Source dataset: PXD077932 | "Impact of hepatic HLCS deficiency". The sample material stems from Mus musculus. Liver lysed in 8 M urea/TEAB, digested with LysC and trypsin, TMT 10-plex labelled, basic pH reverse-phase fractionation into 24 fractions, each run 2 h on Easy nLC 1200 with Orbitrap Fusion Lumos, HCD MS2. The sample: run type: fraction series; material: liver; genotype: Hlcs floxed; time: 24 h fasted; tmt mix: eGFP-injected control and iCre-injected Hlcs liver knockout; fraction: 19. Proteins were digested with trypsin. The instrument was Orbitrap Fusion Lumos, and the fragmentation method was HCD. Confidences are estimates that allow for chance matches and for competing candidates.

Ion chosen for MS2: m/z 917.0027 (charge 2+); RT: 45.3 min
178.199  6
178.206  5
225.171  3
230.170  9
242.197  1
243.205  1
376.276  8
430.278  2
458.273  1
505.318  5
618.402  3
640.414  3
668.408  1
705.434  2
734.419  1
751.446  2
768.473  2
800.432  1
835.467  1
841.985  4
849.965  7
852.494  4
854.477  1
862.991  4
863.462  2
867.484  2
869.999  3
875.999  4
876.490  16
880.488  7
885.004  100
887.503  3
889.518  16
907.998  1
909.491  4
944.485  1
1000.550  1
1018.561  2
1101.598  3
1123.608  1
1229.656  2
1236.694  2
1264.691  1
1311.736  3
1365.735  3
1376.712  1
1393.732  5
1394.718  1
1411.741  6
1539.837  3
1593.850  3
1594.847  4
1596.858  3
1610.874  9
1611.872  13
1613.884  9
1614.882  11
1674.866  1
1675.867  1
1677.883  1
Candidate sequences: {"RITSPLM[Oxidation]EPSSIEK[TMT6plex]": "probable"}
Chemical formula: C76[13C]4H138N19[15N]O26S; Precursor error: -0.4 ppm; Intensity explained: 54%; Protein: Proteasome subunit alpha type-5 (Psma5, Q9Z2U1); Neutral mass: 1831.991 Da; Order not shown by the fragments: R1-S4, P5-L6, P9-S10
Fragment ions: 230.17 [tag ion], 242.20 [a(2)], 376.28 [y(1)], 430.28 [a(4)], 458.27 [b(4)], 505.32 [y(2)], 618.40 [y(3)], 640.41 [a(6)], 668.41 [b(6)], 705.43 [y(4)], 751.45 [b(7)-CH4SO], 880.49 [b(8)-CH4SO], 885.00 [prec-CH4SO++], 889.52 [y(6)], 908.00 [prec-H2O++], 944.49 [b(8)], 1000.55 [y(7)-H2O], 1018.56 [y(7)], 1101.60 [y(8)-CH4SO], 1264.69 [b(12)-CH4SO], 1311.74 [y(10)-CH4SO], 1393.73 [b(13)-CH4SO]